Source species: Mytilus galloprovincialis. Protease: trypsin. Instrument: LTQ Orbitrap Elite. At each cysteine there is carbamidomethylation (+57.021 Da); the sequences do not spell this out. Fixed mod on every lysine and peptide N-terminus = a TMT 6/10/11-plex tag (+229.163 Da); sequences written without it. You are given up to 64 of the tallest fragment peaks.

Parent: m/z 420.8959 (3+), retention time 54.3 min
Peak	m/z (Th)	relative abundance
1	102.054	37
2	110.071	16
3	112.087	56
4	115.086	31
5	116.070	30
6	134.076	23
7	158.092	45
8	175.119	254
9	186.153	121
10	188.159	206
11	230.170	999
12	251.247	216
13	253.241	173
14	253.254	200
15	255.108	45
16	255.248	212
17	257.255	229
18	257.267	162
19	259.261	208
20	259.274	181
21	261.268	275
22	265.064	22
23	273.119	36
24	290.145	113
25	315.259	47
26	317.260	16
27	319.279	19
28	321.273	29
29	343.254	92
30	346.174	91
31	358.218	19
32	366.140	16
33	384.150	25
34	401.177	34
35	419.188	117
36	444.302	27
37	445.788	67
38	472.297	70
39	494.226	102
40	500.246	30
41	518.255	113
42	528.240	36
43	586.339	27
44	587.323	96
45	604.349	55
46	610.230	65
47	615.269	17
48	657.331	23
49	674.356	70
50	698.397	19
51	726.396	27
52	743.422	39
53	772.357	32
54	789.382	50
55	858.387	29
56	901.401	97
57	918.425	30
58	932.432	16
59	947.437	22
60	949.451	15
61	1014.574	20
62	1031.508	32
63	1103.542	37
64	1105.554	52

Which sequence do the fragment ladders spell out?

Precursor m/z 420.8959 at 3+ works out to 1259.666 Da neutral mass.

y-ion ladder, read starting at the C-terminus, from H2O plus a proton (19.018):
y1 175.119: +156.101 = R
y2 290.145: +115.026 = D
y3 419.188: +129.043 = E
y4 518.255: +99.067 = V
y5 674.356: +156.101 = R
y6 789.382: +115.026 = D
y7 918.425: +129.043 = E
Final y -> MH+: 342.25 = L/I with the terminal +229.16

b ladder (N-terminus first), start = proton (1.007):
b1 343.254: +342.247 = L/I with the terminal +229.16
b2 472.297: +129.043 = E
b3 587.323: +115.026 = D
b4 743.422: +156.099 = R

So the match is LEDRVEDR, and its mass works out to 1259.667 Da. Note that the steps do not separate L from I.

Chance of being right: 0.99
Peak assignments: 102.05 -> immonium E; 112.09 -> immonium R-NH3; 158.09 -> y1-NH3; 175.12 -> y1; 230.17 -> tag ion; 273.12 -> y2-NH3; 290.15 -> y2; 315.26 -> a1; 343.25 -> b1; 401.18 -> y3-H2O; 419.19 -> y3; 444.30 -> a2; 472.30 -> b2; 500.25 -> y4-H2O; 518.26 -> y4; 587.32 -> b3; 657.33 -> y5-NH3; 674.36 -> y5; 726.40 -> b4-NH3; 743.42 -> b4; 772.36 -> y6-NH3; 789.38 -> y6; 901.40 -> y7-NH3; 918.43 -> y7